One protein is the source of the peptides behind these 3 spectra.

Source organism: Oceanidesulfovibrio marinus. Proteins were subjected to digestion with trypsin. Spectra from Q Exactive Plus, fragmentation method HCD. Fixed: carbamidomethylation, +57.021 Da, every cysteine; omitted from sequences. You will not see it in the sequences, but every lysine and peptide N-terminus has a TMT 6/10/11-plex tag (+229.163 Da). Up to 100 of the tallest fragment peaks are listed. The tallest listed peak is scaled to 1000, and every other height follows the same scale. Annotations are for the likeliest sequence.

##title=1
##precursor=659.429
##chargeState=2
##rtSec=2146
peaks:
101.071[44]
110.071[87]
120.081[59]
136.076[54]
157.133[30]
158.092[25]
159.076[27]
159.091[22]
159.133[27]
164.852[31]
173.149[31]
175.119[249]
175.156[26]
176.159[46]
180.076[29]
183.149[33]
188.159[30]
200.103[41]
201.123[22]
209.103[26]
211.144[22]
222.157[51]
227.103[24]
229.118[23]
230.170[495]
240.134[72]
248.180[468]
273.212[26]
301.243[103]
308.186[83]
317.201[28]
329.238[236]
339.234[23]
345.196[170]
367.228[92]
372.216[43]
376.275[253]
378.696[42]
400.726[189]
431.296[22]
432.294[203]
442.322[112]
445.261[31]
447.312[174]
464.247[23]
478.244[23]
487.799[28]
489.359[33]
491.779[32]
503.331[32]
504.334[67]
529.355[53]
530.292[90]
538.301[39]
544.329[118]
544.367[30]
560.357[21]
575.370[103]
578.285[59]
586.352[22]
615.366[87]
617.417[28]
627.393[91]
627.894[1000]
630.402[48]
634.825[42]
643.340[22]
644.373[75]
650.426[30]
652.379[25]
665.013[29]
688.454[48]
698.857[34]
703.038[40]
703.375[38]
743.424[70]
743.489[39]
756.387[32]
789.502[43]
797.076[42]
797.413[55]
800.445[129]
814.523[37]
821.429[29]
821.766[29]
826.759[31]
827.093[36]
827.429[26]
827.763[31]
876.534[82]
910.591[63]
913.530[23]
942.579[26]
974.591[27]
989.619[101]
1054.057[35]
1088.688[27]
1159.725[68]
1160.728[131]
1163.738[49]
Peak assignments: 230.170 is intact tag, 376.275 is y1+, 329.238 is b1+, 442.322 is b2+, 575.370 is y3+, 301.243 is a1+, 989.619 is y7+, 876.534 is y6+, 504.334 is y2+, 529.355 is b3+, 630.402 is b4+, 688.454 is y4+, 101.071 is imm(Q), 789.502 is y5+, 743.489 is b5+, 814.523 is b6+, 650.426 is prec-H2O++, 942.579 is b7+
Putative peptide: VLSTIAQK (0.99)

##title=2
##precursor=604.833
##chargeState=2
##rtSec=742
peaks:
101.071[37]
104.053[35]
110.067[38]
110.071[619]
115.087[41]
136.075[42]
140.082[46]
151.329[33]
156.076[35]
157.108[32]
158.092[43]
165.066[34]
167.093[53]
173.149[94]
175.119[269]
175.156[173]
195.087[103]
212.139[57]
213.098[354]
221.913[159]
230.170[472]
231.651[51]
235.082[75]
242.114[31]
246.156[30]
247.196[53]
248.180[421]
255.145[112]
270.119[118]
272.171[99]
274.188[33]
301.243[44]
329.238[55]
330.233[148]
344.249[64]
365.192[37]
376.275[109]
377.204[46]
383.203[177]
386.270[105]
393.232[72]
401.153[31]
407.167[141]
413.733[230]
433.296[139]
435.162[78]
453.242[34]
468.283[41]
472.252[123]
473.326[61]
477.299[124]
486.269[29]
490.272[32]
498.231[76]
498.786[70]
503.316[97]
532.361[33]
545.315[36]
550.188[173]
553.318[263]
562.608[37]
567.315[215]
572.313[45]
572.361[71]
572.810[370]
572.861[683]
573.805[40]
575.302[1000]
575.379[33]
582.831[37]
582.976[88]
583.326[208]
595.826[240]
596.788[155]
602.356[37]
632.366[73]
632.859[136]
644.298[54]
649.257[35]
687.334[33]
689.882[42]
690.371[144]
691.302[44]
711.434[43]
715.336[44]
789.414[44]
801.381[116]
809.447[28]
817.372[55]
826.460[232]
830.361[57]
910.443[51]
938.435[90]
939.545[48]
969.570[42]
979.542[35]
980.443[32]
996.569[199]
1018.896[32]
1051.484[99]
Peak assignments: 110.071 is imm(H), 230.170 is intact tag, 213.098 is y2+, 595.826 is prec-H2O++, 826.460 is b5+, 413.733 is b5++, 567.315 is b8++, 996.569 is b7+, 383.203 is y4+, 270.119 is y3+, 386.270 is b1+, 195.087 is y2-H2O+, 498.231 is y5+, 498.786 is b7++, 939.545 is b6+, 711.434 is b4+, 365.192 is y4-H2O+, 979.542 is b7-NH3+, 490.272 is b7-NH3++
Putative peptide: RPVEDLGHG (0.99)
Looks chimeric with: YYMNHPR, charge 2, m/z 605.31; its peaks: 175.119 is y1+, 272.171 is y2+, 687.334 is b3+, 801.381 is b4+, 817.372 is y6+, 938.435 is b5+

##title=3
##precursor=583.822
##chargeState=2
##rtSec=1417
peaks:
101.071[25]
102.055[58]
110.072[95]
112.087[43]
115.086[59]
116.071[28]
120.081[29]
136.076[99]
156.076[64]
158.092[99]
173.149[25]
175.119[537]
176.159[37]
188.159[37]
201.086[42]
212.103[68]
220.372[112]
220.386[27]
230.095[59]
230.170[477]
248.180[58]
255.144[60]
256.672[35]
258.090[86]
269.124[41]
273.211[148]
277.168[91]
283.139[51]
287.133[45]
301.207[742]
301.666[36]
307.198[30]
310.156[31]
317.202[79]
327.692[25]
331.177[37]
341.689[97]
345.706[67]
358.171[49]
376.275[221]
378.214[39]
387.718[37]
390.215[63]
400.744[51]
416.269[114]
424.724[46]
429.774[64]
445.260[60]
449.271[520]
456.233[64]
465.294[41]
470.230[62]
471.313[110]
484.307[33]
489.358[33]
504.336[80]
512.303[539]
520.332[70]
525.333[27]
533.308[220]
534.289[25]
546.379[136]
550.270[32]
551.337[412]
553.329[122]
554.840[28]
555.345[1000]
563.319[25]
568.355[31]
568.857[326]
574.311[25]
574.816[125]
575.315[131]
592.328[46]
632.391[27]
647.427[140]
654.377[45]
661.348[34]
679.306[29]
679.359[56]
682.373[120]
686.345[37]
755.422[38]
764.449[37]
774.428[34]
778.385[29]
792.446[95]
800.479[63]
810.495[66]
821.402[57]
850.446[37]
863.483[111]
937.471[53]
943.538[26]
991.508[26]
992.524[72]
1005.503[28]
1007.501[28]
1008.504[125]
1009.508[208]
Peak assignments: 175.119 is y1+, 230.170 is intact tag, 575.315 is y5+, 574.816 is prec-H2O++, 863.483 is b6+, 158.092 is y1-NH3+, 792.446 is b5+, 317.202 is b1+, 992.524 is b7+, 445.260 is b2+, 102.055 is imm(E), 679.359 is b4+, 358.171 is y3-NH3+, 592.328 is b3+, 287.133 is y2-NH3+, 112.087 is imm(R-NH3), 850.446 is y7+, 764.449 is a5+, 774.428 is b5-H2O+, 661.348 is b4-H2O+, 120.081 is imm(F), 101.071 is imm(Q)
Putative peptide: SQFSLAER (0.99)
Looks chimeric with: SVHEPCYTGLK, charge 3, m/z 583.65; its peaks: 376.275 is y1+, 416.269 is b2+, 489.358 is y2+, 546.379 is y3+, 553.329 is b3+, 647.427 is y4+, 682.373 is b4+, 810.495 is y5+

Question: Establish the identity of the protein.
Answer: diguanylate cyclase (DQK91_03705, A0A6P1ZKE6).

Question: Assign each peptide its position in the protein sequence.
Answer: SQFSLAER (128-135), VLSTIAQK (165-172), RPVEDLGHG (274-282).

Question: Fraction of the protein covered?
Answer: Together they cover 25 out of 282 residues (9%).